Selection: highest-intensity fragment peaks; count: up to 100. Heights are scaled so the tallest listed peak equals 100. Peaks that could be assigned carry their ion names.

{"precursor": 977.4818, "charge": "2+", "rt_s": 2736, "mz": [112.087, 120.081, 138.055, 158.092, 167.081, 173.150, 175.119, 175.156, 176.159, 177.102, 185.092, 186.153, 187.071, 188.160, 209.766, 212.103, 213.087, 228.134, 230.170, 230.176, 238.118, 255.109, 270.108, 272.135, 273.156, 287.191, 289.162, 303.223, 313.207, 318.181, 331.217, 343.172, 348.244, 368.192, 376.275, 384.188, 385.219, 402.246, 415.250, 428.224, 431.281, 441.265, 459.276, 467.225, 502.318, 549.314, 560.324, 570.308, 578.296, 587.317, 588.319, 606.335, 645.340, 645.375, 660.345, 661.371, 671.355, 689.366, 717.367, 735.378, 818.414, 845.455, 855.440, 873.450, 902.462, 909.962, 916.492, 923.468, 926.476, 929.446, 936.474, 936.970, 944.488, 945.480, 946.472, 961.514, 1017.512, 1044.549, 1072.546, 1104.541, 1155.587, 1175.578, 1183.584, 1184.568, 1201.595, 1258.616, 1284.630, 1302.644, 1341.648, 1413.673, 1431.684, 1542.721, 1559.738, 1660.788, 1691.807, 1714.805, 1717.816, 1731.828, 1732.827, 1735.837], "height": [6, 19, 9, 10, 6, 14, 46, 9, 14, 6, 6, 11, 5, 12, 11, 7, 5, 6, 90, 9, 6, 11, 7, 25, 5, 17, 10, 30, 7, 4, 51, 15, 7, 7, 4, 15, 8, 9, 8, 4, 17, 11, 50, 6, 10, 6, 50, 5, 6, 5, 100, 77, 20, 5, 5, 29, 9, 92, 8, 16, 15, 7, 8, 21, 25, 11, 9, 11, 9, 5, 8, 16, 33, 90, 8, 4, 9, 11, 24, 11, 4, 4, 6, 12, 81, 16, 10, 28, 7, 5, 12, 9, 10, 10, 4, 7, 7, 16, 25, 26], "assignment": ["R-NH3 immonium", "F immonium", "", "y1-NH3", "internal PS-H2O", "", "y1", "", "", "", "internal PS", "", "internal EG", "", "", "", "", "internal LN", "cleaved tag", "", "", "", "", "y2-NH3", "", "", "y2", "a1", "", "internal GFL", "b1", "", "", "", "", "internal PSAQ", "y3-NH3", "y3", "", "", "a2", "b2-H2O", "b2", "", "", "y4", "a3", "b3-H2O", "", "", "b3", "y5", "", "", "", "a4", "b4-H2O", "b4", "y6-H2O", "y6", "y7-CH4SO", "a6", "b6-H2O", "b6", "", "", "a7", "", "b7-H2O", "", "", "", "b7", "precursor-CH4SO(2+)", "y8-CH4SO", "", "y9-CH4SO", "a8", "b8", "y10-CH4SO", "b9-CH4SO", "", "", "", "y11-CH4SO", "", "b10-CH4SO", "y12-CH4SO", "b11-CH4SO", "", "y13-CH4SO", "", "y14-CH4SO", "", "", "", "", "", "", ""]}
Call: (tmt)-TQETPSAQM(ox)EGFLNR (0.99)
Calculated monoisotopic mass: 1952.9465 Da
Error: +1.3 ppm
Intensity explained: 71%
Cleavages seen: 13 of 14
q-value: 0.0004
Protein's organism: Homo sapiens
Order not fixed by the main ion series: P5-S6

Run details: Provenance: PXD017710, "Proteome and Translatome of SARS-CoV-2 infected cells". The specimen is from Homo sapiens. Recorded for this sample: run type: fraction series; material: cells; fraction: 3. For digestion, trypsin was used. Fragmentation: HCD; instrument: Q Exactive HF.